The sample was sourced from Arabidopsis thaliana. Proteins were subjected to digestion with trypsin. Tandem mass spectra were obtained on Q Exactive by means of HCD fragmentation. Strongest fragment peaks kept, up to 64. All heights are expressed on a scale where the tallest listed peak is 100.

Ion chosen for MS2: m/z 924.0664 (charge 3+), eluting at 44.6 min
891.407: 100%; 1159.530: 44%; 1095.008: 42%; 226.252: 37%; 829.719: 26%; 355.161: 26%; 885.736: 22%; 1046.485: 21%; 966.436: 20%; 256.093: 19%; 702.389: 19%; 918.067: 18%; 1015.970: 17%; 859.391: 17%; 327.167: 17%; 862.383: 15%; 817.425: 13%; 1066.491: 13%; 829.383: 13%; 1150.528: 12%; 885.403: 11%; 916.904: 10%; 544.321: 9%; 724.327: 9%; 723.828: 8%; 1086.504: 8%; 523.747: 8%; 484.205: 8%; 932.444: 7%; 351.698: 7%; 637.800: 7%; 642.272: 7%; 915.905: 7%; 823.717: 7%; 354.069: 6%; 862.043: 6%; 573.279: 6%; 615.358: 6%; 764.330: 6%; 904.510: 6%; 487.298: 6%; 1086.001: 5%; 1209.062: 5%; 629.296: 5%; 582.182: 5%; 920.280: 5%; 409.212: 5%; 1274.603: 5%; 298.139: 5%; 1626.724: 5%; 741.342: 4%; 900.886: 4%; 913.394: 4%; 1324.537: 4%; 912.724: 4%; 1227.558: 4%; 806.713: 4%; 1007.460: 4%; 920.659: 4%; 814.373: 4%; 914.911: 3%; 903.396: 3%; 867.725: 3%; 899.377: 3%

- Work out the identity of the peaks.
  y4+ 487.298, y5+ 544.321, y6+ 615.358, y7+ 702.389, y7++ 351.698, y8+ 817.425, y8++ 409.212, y9+ 932.444, y10+ 1046.485, y10++ 523.747, y11++ 573.279, y12+ 1274.603, y12++ 637.800, y14++ 723.828, y16++ 859.391, y17++ 916.904, y18++ 966.436, y19++ 1015.970, y20++ 1066.491, y21++ 1095.008, y22++ 1159.530, y23++ 1209.062, y24+++ 862.043, b3+ 354.069, b5+ 582.182, b12+ 1324.537, y12-NH3++ 629.296, y19-NH3++ 1007.460, y21-H2O++ 1086.001, y21-NH3++ 1086.504, y22-H2O++ 1150.528, b3-H3PO4+ 256.093, b4-H3PO4+ 355.161, b5-H3PO4+ 484.205, b7-H3PO4+ 642.272, b8-H3PO4+ 741.342, b15-H3PO4++ 764.330, b16-H3PO4+ 1626.724, p-H3PO4+++ 891.407, p-H2O+++ 918.067, y14++ 13C 724.327, y24+++ 13C 862.383

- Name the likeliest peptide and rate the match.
  ADS(ph)VEGTVVDRDGDEVNDDSAGPSKR
Confidence: secure